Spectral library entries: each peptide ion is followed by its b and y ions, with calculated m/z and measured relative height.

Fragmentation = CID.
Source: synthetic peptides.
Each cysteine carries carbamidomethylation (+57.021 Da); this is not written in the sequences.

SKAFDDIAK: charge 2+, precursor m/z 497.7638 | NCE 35
147.113; 1 [y1+]
216.134; 19 [b2+]
217.624; 1 [b4++]
218.150; 2 [y2+]
287.171; 6 [b3+]
331.234; 11 [y3+]
332.650; 2 [b6++]
434.240; 3 [b4+]
446.261; 18 [y4+]
454.248; 9 [y8++]
549.267; 12 [b5+]
561.288; 8 [y5+]
664.294; 10 [b6+]
708.356; 31 [y6+]
777.378; 3 [b7+]
779.393; 100 [y7+]
848.415; 6 [b8+]

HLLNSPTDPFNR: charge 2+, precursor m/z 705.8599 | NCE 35
251.150; 20 [b2+]
364.234; 4 [b3+]
478.277; 6 [b4+]
524.246; 1 [y9++]
533.283; 100 [y4+]
565.309; 10 [b5+]
637.330; 2 [y11++]
648.310; 3 [y5+]
763.410; 1 [b7+]
846.410; 20 [y7+]
878.437; 70 [b8+]
933.442; 12 [y8+]
1047.485; 21 [y9+]
1160.569; 42 [y10+]
1273.654; 3 [y11+]

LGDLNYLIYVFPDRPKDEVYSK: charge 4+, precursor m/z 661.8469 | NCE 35
286.140; 2 [b3+]
374.536; 2 [y9+++]
397.208; 1 [y3+]
399.224; 1 [b4+]
445.230; 6 [y11+++]
494.253; 13 [y12+++]
496.277; 3 [y4+]
513.267; 2 [b5+]
527.275; 5 [y13+++]
561.301; 4 [y9++]
581.630; 29 [y14+++]
619.324; 14 [y15+++]
625.319; 2 [y5+]
667.341; 10 [y11++]
676.330; 5 [b6+]
711.374; 6 [y17+++]
740.875; 63 [y12++]
750.060; 24 [b19+++]
787.083; 16 [y19+++]
789.414; 9 [b7+]
790.409; 41 [y13++]
825.425; 69 [y20+++]
844.432; 100 [y21+++]
871.941; 59 [y14++]
902.498; 14 [b8+]
928.483; 26 [y15++]
985.025; 5 [y16++]
1065.562; 11 [b9+]
1066.557; 9 [y17++]
1123.578; 2 [y18++]
1164.630; 6 [b10+]